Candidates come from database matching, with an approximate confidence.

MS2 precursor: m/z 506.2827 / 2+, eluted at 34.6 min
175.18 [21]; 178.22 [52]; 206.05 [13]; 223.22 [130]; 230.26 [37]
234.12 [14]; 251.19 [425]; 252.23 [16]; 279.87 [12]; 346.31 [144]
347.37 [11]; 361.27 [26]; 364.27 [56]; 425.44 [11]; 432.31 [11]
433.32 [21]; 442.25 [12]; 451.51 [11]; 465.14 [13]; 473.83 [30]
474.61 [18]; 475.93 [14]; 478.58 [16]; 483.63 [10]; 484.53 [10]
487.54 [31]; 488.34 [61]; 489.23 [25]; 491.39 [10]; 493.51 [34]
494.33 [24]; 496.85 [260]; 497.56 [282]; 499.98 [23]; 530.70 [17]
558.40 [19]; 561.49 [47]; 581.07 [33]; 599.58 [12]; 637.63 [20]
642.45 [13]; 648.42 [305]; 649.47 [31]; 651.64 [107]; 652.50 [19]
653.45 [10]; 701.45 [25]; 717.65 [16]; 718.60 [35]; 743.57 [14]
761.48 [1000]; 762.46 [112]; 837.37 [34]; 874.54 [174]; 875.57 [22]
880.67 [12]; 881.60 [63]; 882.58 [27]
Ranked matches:
1. HLLSSLGER, leaning
2. HILTSLGDR, doubtful
More than one peptide fits the precursor and some of the fragments.
Measured neutral mass: 1010.551 Da
Assignments, assuming the first:
175.18 [21] y1; 178.22 [52] n/a; 206.05 [13] n/a; 223.22 [130] a2; 230.26 [37] n/a
234.12 [14] n/a; 251.19 [425] b2; 252.23 [16] n/a; 279.87 [12] n/a; 346.31 [144] b3-H2O
347.37 [11] n/a; 361.27 [26] y3; 364.27 [56] b3; 425.44 [11] n/a; 432.31 [11] n/a
433.32 [21] b4-H2O; 442.25 [12] n/a; 451.51 [11] n/a; 465.14 [13] n/a; 473.83 [30] n/a
474.61 [18] n/a; 475.93 [14] n/a; 478.58 [16] n/a; 483.63 [10] n/a; 484.53 [10] n/a
487.54 [31] n/a; 488.34 [61] n/a; 489.23 [25] n/a; 491.39 [10] n/a; 493.51 [34] n/a
494.33 [24] n/a; 496.85 [260] n/a; 497.56 [282] precursor-H2O 2+; 499.98 [23] n/a; 530.70 [17] n/a
558.40 [19] n/a; 561.49 [47] y5; 581.07 [33] n/a; 599.58 [12] n/a; 637.63 [20] n/a
642.45 [13] n/a; 648.42 [305] y6; 649.47 [31] y6 M+1; 651.64 [107] n/a; 652.50 [19] n/a
653.45 [10] n/a; 701.45 [25] n/a; 717.65 [16] n/a; 718.60 [35] n/a; 743.57 [14] n/a
761.48 [1000] y7; 762.46 [112] y7 M+1; 837.37 [34] b8; 874.54 [174] y8; 875.57 [22] y8 M+1
880.67 [12] n/a; 881.60 [63] n/a; 882.58 [27] n/a

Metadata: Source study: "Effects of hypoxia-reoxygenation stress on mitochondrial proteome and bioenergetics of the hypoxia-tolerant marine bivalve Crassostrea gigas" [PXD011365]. The analysed material came from Magallana gigas. Recorded for this sample: material: gill mitochondria. Digestion enzyme: trypsin. Note that fragmentation was by CID. Fragments were measured at unit resolution, so match them within 0.5 m/z.